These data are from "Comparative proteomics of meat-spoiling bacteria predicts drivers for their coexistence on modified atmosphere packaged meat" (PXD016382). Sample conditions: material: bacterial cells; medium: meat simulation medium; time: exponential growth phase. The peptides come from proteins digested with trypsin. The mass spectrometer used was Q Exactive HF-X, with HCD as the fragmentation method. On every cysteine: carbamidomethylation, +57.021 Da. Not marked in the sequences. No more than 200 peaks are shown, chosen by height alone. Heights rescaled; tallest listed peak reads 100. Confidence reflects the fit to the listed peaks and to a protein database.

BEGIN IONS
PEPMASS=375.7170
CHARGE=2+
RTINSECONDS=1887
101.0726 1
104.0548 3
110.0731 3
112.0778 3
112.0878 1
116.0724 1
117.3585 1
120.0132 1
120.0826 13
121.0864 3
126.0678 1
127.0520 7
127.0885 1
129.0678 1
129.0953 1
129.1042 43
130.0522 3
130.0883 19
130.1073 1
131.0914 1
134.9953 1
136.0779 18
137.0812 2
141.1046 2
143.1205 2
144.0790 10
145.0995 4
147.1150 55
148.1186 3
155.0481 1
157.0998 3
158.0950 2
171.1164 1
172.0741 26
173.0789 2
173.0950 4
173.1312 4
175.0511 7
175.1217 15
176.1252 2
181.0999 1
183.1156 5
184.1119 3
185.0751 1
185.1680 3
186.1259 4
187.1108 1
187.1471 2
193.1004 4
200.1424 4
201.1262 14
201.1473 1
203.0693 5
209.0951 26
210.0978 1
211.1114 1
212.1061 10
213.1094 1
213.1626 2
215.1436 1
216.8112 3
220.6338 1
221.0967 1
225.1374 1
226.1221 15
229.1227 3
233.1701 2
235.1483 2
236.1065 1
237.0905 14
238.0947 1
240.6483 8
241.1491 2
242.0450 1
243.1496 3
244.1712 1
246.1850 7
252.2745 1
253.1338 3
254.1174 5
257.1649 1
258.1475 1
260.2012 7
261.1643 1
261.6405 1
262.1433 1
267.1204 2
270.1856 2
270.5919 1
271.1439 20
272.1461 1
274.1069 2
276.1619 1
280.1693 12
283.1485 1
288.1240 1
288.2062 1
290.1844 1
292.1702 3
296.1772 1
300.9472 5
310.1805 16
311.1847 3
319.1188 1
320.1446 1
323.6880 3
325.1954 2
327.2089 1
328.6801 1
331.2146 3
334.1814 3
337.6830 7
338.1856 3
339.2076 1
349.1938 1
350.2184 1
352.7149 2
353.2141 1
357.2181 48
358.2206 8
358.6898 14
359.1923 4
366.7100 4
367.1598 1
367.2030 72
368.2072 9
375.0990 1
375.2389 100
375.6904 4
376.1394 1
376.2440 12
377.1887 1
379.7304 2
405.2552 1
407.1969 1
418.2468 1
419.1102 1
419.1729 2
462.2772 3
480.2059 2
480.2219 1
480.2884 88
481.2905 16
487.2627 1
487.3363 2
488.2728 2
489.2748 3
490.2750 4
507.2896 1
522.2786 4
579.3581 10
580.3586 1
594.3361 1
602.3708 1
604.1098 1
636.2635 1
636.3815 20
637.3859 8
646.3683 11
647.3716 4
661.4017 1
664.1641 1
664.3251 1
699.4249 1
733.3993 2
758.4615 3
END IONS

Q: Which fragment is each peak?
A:
147.1150 → y1
310.1805 → y2
367.2030 → y3
480.2884 → y4
240.6483 → y4²⁺
579.3581 → y5
290.1844 → y5²⁺
636.3815 → y6
172.0741 → b2
271.1439 → b3
129.1042 → y1-H2O
130.0883 → y1-NH3
292.1702 → y2-H2O
349.1938 → y3-H2O
462.2772 → y4-H2O
155.0481 → b2-NH3
253.1338 → b3-H2O
254.1174 → b3-NH3
144.0790 → a2
243.1496 → a3
366.7100 → precursor-H2O²⁺
143.1205 → internal IG-CO
157.0998 → internal GV
171.1164 → internal IG
185.1680 → internal VI-CO
193.1004 → internal GY-CO
213.1626 → internal VI
221.0967 → internal GY
270.1856 → internal GVI
327.2089 → internal GVIG
334.1814 → internal IGY
136.0779 → imm(Y)
130.1073 → y1-H2O 13C
131.0914 → y1-NH3 13C
137.0812 → imm(Y) 13C
148.1186 → y1 13C
173.0789 → b2 13C
241.1491 → y4²⁺ 13C
272.1461 → b3 13C
311.1847 → y2 13C
368.2072 → y3 13C
481.2905 → y4 13C
580.3586 → y5 13C
637.3859 → y6 13C

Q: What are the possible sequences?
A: NGVIGYK
Estimated probability: 99%
Also possible: none